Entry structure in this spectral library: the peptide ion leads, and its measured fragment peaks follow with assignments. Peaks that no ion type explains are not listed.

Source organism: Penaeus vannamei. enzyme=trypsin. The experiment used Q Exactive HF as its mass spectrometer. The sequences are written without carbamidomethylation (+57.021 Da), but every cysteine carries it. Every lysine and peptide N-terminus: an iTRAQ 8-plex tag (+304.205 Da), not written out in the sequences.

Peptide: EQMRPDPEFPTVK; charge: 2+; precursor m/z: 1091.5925
<pre>
305.209 : 8% "tag ion"
374.171 : 2% "internal PEF"
434.252 : 8% "b1+"
451.316 : 39% "y1+"
531.269 : 4% "b6++"
550.387 : 7% "y2+"
562.311 : 5% "b2+"
644.315 : 3% "b8++"
693.350 : 3% "b3+"
717.849 : 4% "b9++"
748.483 : 16% "y4+"
766.371 : 3% "b10++"
807.897 : 5% "b11-H2O++"
816.902 : 5% "b11++"
832.428 : 4% "b4-NH3+"
849.450 : 7% "b4+"
895.551 : 6% "y5+"
1043.516 : 2% "b6-H2O+"
1044.506 : 10% "b6-NH3+"
1061.533 : 100% "b6+"
1082.586 : 3% "parent-H2O++"
1083.089 : 7% "parent-H2O++ iso1"
1121.647 : 28% "y7+"
1259.625 : 2% "a8+"
1287.631 : 7% "b8+"
1333.722 : 2% "y9+"
1434.699 : 5% "b9+"
1731.843 : 3% "b12+"
</pre>
Posterior probability: 99%

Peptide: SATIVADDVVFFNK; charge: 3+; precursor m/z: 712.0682
<pre>
286.139 : 10% "internal VAD"
302.098 : 36% "internal ADD"
392.240 : 11% "b1+"
401.165 : 27% "internal VADD"
451.315 : 90% "y1+"
463.282 : 11% "b2+"
546.317 : 14% "b3-H2O+"
548.332 : 10% "y2-NH3+"
564.325 : 33% "b3+"
565.359 : 68% "y2+"
659.401 : 14% "b4-H2O+"
677.411 : 92% "b4+"
695.398 : 7% "y3-NH3+"
776.480 : 58% "b5+"
847.521 : 14% "b6+"
859.497 : 50% "y4+"
958.566 : 16% "y5+"
962.539 : 13% "b7+"
1077.570 : 100% "b8+"
1176.638 : 26% "b9+"
1275.708 : 9% "b10+"
</pre>
Posterior probability: 99%

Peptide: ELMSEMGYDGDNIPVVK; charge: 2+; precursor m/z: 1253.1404
<pre>
136.076 : 8% "immonium Y"
169.134 : 8% "internal PV-CO"
197.129 : 13% "internal PV"
296.197 : 8% "internal PVV"
305.210 : 16% "tag ion"
406.256 : 6% "a1+"
434.253 : 75% "b1+"
451.316 : 85% "y1+"
519.343 : 9% "a2+"
547.337 : 42% "b2+"
550.384 : 35% "y2+"
649.457 : 3% "y3+"
650.385 : 7% "a3+"
678.379 : 32% "b3+"
737.419 : 3% "a4+"
746.507 : 100% "y4+"
747.399 : 3% "b4-H2O+"
765.411 : 13% "b4+"
859.595 : 6% "y5+"
876.446 : 7% "b5-H2O+"
894.454 : 29% "b5+"
973.634 : 9% "y6+"
1025.492 : 20% "b6+"
1082.520 : 12% "b7+"
1145.688 : 8% "y8+"
1217.592 : 5% "a8+"
1244.151 : 3% "parent-H2O++"
1245.584 : 9% "b8+"
1260.696 : 3% "y9+"
1360.601 : 17% "b9+"
1417.631 : 3% "b10+"
1480.818 : 4% "y11+"
1532.657 : 8% "b11+"
1628.684 : 3% "b12-H2O+"
1646.696 : 16% "b12+"
1731.785 : 3% "a13+"
1741.793 : 4% "b13-H2O+"
1759.786 : 13% "b13+"
</pre>
Posterior probability: 99%

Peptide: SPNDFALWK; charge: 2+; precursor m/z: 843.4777
<pre>
159.091 : 41% "immonium W"
364.249 : 11% "a1+"
392.242 : 80% "b1+"
451.315 : 100% "y1+"
603.343 : 7% "b3+"
637.397 : 36% "y2+"
718.367 : 23% "b4+"
750.484 : 12% "y3+"
821.513 : 7% "y4+"
834.484 : 10% "parent-H2O++"
865.433 : 11% "b5+"
936.469 : 21% "b6+"
968.596 : 12% "y5+"
1049.553 : 17% "b7+"
1235.641 : 6% "b8+"
1294.705 : 19% "y8+"
</pre>
Posterior probability: 99%